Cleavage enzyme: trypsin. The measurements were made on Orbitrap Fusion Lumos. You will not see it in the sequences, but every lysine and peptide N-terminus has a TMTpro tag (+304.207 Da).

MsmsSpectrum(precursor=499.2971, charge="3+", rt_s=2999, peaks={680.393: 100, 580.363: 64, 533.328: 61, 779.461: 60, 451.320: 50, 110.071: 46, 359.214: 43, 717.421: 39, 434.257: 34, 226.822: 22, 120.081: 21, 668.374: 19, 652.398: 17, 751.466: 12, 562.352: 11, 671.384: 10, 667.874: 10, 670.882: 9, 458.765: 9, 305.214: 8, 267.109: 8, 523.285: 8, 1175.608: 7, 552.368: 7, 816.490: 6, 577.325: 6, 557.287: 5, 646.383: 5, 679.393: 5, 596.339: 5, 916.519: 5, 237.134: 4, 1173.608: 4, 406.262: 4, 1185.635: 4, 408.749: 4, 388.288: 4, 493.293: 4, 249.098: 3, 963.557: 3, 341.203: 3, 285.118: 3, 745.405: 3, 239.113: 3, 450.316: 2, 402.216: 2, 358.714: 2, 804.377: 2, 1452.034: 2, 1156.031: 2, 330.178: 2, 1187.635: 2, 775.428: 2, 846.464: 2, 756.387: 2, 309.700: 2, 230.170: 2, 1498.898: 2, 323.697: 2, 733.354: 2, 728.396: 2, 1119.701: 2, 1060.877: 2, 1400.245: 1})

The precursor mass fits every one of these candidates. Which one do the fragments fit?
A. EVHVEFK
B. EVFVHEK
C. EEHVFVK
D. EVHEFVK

B

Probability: 99%
Annotation: 110.071 H immonium | 120.081 F immonium | 237.134 VH internal | 239.113 HE-28 internal | 249.098 HE-18 internal | 267.109 HE internal | 305.214 whole tag | 359.214 y3^2 | 406.262 a1 | 408.749 y4^2 | 434.257 b1 | 451.320 y1 | 458.765 b5^2 | 493.293 parent-18^3 | 523.285 b6^2 | 533.328 b2 | 562.352 y2-18 | 580.363 y2 | 652.398 a3 | 680.393 b3 | 717.421 y3 | 751.466 a4 | 779.461 b4 | 816.490 y4 | 916.519 b5 | 963.557 y5